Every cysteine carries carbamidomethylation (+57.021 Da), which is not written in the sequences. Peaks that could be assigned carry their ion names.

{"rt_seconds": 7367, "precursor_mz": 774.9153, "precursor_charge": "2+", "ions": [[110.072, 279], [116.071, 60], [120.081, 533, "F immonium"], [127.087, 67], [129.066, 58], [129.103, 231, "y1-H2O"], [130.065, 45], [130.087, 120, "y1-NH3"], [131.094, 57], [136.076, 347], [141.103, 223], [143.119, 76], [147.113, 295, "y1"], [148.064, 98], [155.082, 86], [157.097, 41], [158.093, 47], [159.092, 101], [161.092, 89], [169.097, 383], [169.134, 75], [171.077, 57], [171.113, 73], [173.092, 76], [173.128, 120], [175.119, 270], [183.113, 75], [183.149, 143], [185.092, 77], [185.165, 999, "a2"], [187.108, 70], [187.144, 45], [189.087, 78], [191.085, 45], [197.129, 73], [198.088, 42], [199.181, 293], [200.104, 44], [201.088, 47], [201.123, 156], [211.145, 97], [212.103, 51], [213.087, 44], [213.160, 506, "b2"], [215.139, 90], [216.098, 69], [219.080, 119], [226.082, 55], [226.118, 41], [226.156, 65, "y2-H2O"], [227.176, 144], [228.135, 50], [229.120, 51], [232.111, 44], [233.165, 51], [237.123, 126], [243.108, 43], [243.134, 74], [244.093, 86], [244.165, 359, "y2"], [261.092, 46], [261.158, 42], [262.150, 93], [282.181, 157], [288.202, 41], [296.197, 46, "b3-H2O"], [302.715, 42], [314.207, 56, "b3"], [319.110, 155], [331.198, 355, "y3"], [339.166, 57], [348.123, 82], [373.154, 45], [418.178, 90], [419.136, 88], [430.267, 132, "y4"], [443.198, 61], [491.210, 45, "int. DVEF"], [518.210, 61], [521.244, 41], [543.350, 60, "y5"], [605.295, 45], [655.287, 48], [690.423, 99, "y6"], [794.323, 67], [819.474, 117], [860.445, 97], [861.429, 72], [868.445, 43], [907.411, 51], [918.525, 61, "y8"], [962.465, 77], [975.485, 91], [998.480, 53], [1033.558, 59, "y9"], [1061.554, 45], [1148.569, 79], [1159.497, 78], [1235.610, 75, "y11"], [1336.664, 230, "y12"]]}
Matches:
1. IVTSDDVEFIVSPK (99%)
Molecular formula: C70H113N15O24
Theoretical neutral mass: 1547.8083 Da
Error: +5.0 ppm
Source protein: Skp1-related protein (skr-5, Q9XU27)
Organism: Caenorhabditis elegans
Precursor neutral mass: 1547.816 Da
Residues whose order the peaks leave open: I1-V2, S4-D5, V7-E8

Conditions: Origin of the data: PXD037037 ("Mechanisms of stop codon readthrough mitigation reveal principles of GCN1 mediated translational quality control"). Organisms in this study: Caenorhabditis elegans and Homo sapiens. Protease used: trypsin. The instrument was Q Exactive HF, and the fragmentation method was HCD.